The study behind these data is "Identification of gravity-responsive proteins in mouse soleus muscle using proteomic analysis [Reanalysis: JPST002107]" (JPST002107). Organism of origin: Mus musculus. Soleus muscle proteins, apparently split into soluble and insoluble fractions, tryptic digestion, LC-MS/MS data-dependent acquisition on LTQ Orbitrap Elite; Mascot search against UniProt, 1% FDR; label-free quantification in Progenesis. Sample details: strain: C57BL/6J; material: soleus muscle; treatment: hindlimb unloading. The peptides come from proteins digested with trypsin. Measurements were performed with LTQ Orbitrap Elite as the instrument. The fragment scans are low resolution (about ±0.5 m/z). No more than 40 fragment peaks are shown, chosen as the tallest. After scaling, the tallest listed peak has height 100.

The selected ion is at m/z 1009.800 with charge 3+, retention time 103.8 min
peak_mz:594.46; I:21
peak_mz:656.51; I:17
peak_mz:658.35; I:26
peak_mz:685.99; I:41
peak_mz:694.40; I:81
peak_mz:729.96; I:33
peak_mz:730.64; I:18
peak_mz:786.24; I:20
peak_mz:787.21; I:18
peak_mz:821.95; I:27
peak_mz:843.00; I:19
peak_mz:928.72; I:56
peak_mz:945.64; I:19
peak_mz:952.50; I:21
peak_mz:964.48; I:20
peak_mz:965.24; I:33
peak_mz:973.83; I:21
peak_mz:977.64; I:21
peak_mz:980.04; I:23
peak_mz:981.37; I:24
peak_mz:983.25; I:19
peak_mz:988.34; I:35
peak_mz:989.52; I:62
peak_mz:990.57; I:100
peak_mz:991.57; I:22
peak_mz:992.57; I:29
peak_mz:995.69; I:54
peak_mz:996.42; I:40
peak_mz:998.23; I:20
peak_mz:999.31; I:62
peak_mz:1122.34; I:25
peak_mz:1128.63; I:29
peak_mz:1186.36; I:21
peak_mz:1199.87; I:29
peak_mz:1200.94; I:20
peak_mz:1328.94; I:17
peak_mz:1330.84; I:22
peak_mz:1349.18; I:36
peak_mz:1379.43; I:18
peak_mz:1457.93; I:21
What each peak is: 928.72 is y8, 1128.63 is y10, 1199.87 is y11, 1328.94 is y12, 977.64 is y18++, 1122.34 is y20++, 1186.36 is y21++, 1379.43 is y24++, 945.64 is b7, 594.46 is b9++, 658.35 is b10++, 786.24 is y14++ or b13++, 1457.93 is b12 or y13, 1200.94 is y11 isotope
Leading candidate: (+43.01)-QVEQEKC(+57.02)ELQAALEEAEASLEHEEGK
Assignment confidence: tentative, 40%
Other contenders: (+43.01)-QVEQEKC(+57.02)EIQAALEEAEASLEHEEGK, tentative, 40%
Mass alone cannot separate the I and L versions.
Observed mass: 3026.378 Da